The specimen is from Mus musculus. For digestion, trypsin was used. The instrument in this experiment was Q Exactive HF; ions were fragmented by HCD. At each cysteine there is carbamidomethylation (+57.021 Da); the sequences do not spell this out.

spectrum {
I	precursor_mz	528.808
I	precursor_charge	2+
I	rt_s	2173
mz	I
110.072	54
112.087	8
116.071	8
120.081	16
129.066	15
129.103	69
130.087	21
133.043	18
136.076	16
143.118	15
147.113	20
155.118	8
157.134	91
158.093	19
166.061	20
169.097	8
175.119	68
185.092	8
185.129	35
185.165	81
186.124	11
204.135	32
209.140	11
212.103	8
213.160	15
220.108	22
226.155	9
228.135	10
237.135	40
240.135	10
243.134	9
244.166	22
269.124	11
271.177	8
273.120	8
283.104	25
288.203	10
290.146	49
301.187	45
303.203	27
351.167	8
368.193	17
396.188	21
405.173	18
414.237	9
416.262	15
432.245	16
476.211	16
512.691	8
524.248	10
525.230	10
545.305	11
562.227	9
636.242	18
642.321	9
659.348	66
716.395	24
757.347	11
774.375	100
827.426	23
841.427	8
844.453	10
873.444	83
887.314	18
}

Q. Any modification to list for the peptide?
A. No modifications to list.

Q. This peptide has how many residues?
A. 10 amino acid residues.

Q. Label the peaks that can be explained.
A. 147.113 (y1); 204.135 (y2); 303.203 (y3); 432.245 (y4); 716.395 (y7); 844.453 (y8); 213.160 (b2); 129.103 (y1-H2O); 130.087 (y1-NH3); 186.124 (y2-H2O); 414.237 (y4-H2O); 827.426 (y8-NH3); 185.165 (a2)

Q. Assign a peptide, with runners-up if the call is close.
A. {"LVQGNLEVGK": "very high, 99%"}

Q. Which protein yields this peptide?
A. Villin-like protein (Vill, Q91YD6), residues 363 to 372.

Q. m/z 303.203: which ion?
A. Assignment for m/z 303.203: y3, i.e. the last 3 residues (VGK), charge 1+.

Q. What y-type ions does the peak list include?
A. y1, y2, y3, y4, y7 and y8.